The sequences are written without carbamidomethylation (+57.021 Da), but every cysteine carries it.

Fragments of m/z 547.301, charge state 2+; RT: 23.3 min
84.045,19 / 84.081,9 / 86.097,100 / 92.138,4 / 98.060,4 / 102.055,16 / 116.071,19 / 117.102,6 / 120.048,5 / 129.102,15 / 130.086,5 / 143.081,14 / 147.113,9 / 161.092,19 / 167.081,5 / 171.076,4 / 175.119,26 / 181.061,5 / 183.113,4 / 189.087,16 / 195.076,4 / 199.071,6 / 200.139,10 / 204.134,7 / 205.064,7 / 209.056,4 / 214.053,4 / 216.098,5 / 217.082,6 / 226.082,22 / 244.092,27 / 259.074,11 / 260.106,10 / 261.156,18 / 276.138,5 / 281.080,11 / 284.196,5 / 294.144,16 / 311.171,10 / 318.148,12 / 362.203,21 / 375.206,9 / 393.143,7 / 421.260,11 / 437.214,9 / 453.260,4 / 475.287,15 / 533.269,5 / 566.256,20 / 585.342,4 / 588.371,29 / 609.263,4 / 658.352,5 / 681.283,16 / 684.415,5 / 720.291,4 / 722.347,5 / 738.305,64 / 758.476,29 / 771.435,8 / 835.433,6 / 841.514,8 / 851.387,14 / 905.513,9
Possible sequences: {"STM[Oxidation]GIILTGGK": "99%"}
Formula: C46H84N12O16S | Calculated monoisotopic mass: 1092.5849 Da | Intensity explained: 44% | Backbone bonds with an ion: 9 of 10 | Protein match: Glucose-1-phosphate adenylyltransferase, GlgD subunit (Cthe_3167, A3DK83) | Location: 3-13 | Organism: Acetivibrio thermocellus | Order not fixed by the main ion series: S1-T2
Explained peaks: 84.08 = immonium K-NH3; 86.10 = immonium L/I; 129.10 = y1-H2O; 130.09 = y1-NH3; 147.11 = y1; 161.09 = a2; 171.08 = b2-H2O; 189.09 = b2; 204.13 = y2; 216.10 = TGG internal; 261.16 = y3; 284.20 = GII internal; 318.15 = M[Oxidation]GI internal; 362.20 = y4; 393.14 = b4; 421.26 = y9-CH4SO++; 453.26 = y9++; 475.29 = y5; 588.37 = y6; 758.48 = y8; 841.51 = y9-CH4SO; 905.51 = y9

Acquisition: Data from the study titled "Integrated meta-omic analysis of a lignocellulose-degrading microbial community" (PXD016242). Sample conditions: organism: SEM1b microbial consortium (Ruminiclostridium thermocellum, Coprothermobacter proteolyticus, Methanothermobacter thermautotrophicus and others); material: cells from culture; medium: spruce cellulose medium; time: 23 h. For digestion, trypsin was used. Acquisition: HCD on Q Exactive.